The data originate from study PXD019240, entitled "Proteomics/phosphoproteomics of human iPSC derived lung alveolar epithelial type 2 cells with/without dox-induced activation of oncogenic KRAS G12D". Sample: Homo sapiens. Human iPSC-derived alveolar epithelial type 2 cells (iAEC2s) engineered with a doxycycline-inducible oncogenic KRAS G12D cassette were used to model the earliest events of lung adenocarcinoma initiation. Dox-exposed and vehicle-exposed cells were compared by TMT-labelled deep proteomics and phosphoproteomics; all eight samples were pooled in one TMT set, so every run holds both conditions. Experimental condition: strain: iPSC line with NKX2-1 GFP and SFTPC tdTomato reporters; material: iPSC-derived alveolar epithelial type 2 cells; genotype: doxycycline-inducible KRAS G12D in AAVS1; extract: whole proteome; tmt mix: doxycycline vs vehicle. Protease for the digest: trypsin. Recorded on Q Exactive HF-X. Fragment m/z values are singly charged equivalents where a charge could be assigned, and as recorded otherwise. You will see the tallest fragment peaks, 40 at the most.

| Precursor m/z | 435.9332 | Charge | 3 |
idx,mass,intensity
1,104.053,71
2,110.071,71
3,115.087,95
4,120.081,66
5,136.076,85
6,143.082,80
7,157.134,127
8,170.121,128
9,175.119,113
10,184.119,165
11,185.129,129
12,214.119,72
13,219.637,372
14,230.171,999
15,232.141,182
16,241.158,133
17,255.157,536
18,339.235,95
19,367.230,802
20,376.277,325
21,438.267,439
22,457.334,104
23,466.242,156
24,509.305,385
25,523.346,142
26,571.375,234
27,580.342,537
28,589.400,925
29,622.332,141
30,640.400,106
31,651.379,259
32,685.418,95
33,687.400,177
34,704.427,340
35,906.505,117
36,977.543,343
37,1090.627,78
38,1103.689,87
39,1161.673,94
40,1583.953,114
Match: K[TMT6plex]VNLGVGAYR [moderate]
Neutral mass: 1304.778 Da
Peak annotations:
175.119  y1
466.242  y4
622.332  y6
457.334  b2
571.375  b3
136.076  imm(Y)
230.171  cleaved tag